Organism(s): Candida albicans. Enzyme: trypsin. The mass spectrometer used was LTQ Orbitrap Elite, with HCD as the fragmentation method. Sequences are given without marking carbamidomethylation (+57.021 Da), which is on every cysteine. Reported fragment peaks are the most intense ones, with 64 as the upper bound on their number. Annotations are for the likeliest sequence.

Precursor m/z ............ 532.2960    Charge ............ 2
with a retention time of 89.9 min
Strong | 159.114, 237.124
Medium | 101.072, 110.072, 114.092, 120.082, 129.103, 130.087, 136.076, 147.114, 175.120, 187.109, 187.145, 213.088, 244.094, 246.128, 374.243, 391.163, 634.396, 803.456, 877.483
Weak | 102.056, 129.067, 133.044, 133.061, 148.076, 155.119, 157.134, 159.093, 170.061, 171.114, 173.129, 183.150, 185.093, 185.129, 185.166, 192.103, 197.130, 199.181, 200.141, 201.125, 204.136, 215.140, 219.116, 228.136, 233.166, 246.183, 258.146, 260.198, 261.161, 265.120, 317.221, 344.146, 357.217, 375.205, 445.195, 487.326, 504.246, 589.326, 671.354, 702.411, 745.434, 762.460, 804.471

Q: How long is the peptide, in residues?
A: Residue count: 9.

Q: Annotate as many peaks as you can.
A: 101.07 (imm Q), 120.08 (imm F), 129.10 (y1-H2O), 130.09 (y1-NH3), 147.11 (y1), 159.11 (a2), 187.11 (b2), 200.14 (int(LN-CO)), 228.14 (int(LN)), 233.17 (int(FL-CO)), 244.09 (int(DQ)), 260.20 (y2), 261.16 (int(FL)), 357.22 (y3-NH3), 374.24 (y3), 375.21 (int(FLN)), 391.16 (int(DQF)), 487.33 (y4), 504.25 (int(DQFL)), 634.40 (y5), 745.43 (y6-NH3), 762.46 (y6), 877.48 (y7)

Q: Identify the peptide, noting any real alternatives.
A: SVDQFLNLK
Match probability: 0.99

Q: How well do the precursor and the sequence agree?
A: Calculation gives m/z 532.2928, hence an error of +6.1 ppm.

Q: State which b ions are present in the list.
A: b2.